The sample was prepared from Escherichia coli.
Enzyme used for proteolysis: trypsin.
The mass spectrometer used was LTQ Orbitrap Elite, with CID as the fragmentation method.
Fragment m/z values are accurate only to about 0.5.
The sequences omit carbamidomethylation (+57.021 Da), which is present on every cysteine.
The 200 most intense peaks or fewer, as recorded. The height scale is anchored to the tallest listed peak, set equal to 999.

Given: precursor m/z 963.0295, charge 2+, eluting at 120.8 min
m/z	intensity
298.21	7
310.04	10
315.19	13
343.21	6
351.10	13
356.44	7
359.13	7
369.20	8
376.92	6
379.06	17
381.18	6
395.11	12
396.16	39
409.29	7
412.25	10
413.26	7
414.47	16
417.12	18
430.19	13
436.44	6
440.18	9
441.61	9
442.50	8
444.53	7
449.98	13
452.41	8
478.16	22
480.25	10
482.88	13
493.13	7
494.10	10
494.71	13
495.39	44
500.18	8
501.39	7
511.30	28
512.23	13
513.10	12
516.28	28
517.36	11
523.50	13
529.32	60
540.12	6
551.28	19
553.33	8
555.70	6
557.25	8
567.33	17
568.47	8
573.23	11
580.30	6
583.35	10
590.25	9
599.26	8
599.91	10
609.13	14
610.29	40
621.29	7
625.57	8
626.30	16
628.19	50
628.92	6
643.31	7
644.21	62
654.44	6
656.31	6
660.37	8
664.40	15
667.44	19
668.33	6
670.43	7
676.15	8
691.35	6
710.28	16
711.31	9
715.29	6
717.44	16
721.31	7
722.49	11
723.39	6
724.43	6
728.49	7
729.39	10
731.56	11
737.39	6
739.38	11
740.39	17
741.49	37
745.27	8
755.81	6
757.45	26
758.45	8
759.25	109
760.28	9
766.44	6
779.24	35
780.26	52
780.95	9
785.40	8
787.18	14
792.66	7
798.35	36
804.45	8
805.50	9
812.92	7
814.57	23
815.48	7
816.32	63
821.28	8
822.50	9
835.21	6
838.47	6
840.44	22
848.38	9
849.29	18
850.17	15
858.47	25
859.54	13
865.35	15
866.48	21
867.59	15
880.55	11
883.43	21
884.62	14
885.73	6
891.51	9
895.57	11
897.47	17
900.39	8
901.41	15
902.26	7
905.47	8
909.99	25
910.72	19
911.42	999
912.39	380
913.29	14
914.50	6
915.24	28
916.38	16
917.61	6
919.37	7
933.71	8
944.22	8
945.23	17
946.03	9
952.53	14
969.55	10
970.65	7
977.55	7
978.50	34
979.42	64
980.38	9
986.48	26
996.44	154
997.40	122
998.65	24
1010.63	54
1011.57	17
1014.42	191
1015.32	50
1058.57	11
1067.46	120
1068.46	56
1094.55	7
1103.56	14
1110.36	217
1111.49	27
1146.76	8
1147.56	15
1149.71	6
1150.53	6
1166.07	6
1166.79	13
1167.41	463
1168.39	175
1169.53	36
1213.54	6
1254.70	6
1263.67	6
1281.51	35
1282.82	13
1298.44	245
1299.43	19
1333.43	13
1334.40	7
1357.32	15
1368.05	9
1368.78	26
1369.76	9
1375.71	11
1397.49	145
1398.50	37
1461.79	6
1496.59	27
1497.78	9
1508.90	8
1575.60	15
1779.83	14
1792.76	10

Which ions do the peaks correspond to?
m/z 516.28: y4+
m/z 911.42: y8+
m/z 1067.46: y10+
m/z 1368.78: y13+
m/z 858.47: b8+
m/z 915.24: b9+
m/z 1014.42: b10+
m/z 1111.49: b11+
m/z 996.44: b10-H2O+
m/z 529.32: a5+
m/z 986.48: a10+
m/z 517.36: y4+ isotope
m/z 859.54: b8+ isotope
m/z 912.39: y8+ isotope
m/z 916.38: b9+ isotope
m/z 1015.32: b10+ isotope
m/z 1068.46: y10+ isotope
m/z 1369.76: y13+ isotope

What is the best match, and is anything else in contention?
INLSESLTGVPGLQVQNR
Assignment confidence: 99%

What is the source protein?
Pyrroloquinoline quinone transporter (pqqU, P76115), residues 62 to 79.